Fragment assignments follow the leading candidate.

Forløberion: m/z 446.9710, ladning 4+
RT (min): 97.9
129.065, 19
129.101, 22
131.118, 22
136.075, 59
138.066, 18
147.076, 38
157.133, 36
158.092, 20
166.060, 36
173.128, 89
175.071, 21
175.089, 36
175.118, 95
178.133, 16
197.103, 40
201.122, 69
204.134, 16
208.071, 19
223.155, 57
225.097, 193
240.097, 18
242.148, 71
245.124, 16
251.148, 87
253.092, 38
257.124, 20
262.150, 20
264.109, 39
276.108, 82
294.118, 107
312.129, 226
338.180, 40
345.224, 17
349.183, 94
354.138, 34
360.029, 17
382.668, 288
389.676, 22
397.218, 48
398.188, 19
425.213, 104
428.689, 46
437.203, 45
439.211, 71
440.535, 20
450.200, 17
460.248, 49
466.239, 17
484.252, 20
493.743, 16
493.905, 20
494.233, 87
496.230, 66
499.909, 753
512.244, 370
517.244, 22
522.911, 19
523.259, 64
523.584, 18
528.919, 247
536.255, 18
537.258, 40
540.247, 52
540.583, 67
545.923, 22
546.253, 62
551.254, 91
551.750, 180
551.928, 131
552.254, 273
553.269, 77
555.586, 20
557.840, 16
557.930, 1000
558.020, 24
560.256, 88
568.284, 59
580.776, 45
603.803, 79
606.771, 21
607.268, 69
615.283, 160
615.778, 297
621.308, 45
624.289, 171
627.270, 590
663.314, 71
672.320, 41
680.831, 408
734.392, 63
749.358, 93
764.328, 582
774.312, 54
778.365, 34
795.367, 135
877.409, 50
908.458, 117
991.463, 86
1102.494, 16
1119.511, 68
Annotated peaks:
ion	m/z
y1 +R	175.118
y2 +S	262.150
y3 +S	349.183
y4 +Y	512.244
y5 +D	627.270
y6 +H	764.328
y6^2	382.668
y7 +I	877.409
y7^2	439.211
y8 +N	991.463
y8^2	496.230
y9 +Q	1119.511
y9^2	560.256
y10^2 +Q	624.289
y11^2 +L	680.831
y12^2 +H	749.358
y12^3	499.909
y13^3 +S	528.919
y14^3 +S	557.930
b2 +LS	201.122
b4 +SH	425.213
b8	908.458
y1-NH3	158.092
y2-NH3	245.124
y4-H2O	494.233
y9-NH3	1102.494
y9-H2O^2	551.254
y9-NH3^2	551.750
y10-H2O^2	615.283
y10-NH3^2	615.778
y11-NH3^2	672.320
a2	173.128
a4	397.218
int(SS-CO)	147.076
int(SS)	175.071
int(SH-CO)	197.103
int(HL-CO)	223.155
int(SH)	225.097
int(LQ)	242.148
int(HL)	251.148
int(HD)	253.092
int(QQ)	257.124
int(SSH-H2O)	294.118
int(SSH)	312.129
int(SHL)	338.180
int(SHLQ)	466.239
int(LQQN)	484.252
imm Y	136.075
Sequence: LSSHLQQNIHDYSSR [99%]
Modifications: none
Elemental formula: C75H117N25O26
Precursor error: -2.9 ppm
Bond coverage: 14 of 14
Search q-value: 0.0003
Residues the ladder does not order: none

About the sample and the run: Experimental condition: organism: Synechococcus; treatment: cyanophage infection. The protease used was trypsin. How were the spectra acquired? On Q Exactive, using HCD.